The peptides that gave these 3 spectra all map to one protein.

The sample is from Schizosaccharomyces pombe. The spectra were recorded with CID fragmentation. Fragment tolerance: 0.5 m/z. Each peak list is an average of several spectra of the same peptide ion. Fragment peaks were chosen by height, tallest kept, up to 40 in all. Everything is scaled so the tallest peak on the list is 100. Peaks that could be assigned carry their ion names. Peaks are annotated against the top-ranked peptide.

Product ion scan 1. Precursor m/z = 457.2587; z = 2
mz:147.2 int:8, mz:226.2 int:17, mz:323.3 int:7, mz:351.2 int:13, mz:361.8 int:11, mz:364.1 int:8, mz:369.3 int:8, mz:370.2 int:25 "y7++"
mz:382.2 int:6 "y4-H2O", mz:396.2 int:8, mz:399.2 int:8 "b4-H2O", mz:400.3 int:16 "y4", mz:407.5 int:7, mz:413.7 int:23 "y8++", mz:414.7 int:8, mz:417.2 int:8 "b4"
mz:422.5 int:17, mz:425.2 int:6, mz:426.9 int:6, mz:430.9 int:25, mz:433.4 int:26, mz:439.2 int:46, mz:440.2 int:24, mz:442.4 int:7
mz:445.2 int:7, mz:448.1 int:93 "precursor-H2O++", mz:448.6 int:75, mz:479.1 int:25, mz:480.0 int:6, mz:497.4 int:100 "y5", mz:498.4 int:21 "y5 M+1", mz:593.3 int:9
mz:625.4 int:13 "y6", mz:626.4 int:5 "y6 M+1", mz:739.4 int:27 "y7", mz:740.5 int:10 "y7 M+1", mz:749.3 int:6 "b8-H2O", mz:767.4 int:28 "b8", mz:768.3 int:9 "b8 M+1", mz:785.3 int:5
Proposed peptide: SSNKPGPVK
Probability: 99%

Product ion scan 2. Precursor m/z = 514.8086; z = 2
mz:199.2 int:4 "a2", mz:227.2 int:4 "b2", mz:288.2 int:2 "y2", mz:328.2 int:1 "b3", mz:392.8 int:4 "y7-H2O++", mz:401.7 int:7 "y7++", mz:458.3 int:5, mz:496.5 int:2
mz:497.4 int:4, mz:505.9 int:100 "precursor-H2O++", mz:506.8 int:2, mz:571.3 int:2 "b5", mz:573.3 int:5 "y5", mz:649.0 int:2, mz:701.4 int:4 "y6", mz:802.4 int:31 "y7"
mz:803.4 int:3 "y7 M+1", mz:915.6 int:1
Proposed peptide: ILTQDGLLR
Probability: 99%

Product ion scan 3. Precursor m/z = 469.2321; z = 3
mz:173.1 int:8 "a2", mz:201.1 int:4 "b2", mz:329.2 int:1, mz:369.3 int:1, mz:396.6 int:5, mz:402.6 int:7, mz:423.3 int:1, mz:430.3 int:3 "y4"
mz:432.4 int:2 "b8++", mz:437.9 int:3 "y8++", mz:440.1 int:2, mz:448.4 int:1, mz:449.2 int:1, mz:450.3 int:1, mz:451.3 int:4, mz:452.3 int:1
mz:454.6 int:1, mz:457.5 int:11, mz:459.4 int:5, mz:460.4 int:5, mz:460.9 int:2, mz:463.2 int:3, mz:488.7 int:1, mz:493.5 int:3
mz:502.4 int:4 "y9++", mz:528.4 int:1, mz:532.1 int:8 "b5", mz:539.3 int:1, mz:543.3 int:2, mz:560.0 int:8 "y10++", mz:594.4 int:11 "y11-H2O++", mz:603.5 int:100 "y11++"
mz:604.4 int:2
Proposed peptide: SLSDEHGHLTGPR
Probability: 99%

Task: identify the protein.
Uncharacterized mitochondrial carrier C19G12.05 (SPAC19G12.05, O13844).

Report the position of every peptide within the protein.
SSNKPGPVK (11-19), SLSDEHGHLTGPR (93-105), ILTQDGLLR (250-258).

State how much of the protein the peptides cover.
Sequence coverage: 31/291 residues, 11%.